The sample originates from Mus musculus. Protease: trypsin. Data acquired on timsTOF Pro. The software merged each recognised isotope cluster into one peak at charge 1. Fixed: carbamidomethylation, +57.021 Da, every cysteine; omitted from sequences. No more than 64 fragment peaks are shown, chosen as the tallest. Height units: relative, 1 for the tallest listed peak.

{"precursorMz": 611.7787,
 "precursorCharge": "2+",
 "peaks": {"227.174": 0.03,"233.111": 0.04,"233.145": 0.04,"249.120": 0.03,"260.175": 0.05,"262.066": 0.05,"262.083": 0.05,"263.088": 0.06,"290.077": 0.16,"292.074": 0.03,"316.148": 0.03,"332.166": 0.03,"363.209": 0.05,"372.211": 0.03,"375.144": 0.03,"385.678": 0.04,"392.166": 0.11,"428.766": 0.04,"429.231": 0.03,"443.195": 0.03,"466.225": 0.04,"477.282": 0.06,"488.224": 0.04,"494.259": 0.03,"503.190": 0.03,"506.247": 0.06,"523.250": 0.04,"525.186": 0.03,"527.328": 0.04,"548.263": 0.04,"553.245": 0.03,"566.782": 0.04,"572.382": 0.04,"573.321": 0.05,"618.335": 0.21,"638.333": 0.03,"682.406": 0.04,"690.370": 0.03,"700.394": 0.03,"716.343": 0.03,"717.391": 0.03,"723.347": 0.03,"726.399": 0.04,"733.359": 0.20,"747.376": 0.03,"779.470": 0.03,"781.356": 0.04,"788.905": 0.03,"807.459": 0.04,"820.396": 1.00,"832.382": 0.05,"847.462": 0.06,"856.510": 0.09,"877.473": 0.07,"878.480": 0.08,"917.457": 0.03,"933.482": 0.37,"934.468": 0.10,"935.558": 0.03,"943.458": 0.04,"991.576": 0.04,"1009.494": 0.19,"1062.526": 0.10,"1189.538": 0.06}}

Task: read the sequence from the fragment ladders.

The neutral mass is 1221.543 Da for the 2+ precursor at m/z 611.7787.

For the y series, read from the C-terminus and start from water plus a proton (19.018):
y? 392.166: +373.148 = a gap of unknown composition
y? 618.335: +226.169 = maybe L/I + L/I
y? 733.359: +115.024 = D
y? 820.396: +87.037 = S
y? 933.482: +113.086 = L/I
y? 1062.526: +129.044 = E
From the last y ion to the intact peptide (MH+): 160.02 = C(+57.02)

What the steps support is CELSD[226.169][373.148]; they leave the rest open. Each L may be isoleucine.

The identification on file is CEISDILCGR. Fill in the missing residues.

- IL: calculated 226.168, observed 226.169
- C[Carbamidomethyl]GR: calculated 373.153, observed 373.148
The whole peptide comes to 1221.548 Da, against 1221.543 measured.

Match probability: 99%
Peak assignments: 392.166 (y3 +CGR); 618.335 (y5 +IL); 733.359 (y6 +D); 820.396 (y7 +S); 933.482 (y8 +I); 1062.526 (y9 +E); 290.077 (b2 +CE); 375.144 (y3-NH3); 488.224 (y4-NH3); 716.343 (y6-NH3); 523.250 (y9-NH3(2+)); 262.083 (a2); 227.174 (int IL); 316.148 (int ISD); 429.231 (int ISDI)